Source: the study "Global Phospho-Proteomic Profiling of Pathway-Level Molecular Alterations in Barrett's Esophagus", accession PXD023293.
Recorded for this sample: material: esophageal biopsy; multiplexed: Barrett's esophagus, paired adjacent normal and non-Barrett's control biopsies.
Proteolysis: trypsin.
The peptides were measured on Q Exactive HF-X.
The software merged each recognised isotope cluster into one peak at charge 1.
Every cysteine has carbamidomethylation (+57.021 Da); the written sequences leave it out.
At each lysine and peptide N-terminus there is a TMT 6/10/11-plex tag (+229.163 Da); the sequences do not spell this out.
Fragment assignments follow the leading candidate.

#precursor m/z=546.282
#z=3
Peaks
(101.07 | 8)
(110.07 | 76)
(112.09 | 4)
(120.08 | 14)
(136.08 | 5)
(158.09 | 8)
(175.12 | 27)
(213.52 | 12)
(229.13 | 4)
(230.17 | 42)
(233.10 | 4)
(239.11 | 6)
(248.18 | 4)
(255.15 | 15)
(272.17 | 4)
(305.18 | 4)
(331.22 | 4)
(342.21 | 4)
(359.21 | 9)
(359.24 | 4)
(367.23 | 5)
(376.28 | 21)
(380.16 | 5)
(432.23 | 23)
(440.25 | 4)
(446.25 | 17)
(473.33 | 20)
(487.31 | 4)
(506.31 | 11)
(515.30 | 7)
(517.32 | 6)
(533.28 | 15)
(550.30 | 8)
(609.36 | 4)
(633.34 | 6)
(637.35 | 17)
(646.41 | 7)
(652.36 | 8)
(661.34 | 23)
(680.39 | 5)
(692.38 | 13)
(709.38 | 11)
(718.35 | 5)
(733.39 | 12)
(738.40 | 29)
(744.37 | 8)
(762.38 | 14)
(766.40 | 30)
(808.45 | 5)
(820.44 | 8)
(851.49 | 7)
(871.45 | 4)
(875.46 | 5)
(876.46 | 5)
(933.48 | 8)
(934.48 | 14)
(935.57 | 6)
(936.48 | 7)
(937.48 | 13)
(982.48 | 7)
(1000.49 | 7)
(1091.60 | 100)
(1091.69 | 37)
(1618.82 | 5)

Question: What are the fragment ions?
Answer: 175.12 (y1); 359.24 (y3); 506.31 (y4); 637.35 (y5); 738.40 (y6); 875.46 (y7); 432.23 (b2); 533.28 (b3); 661.34 (b4); 762.38 (b5); 1000.49 (b7); 158.09 (y1-NH3); 229.13 (y2-NH3); 342.21 (y3-NH3); 744.37 (b5-H2O); 982.48 (b7-H2O); 633.34 (a4); 380.16 (internal TMF); 101.07 (immonium Q); 110.07 (immonium H); 112.09 (immonium R-NH3); 120.08 (immonium F); 230.17 (whole tag); 876.46 (y7 isotope)

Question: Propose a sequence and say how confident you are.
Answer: SDTQTHTMFLAR - 0.99

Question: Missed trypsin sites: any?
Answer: None present.

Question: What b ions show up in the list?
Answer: b2, b3, b4, b5 and b7.

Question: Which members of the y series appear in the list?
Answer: y1, y3, y4, y5, y6 and y7.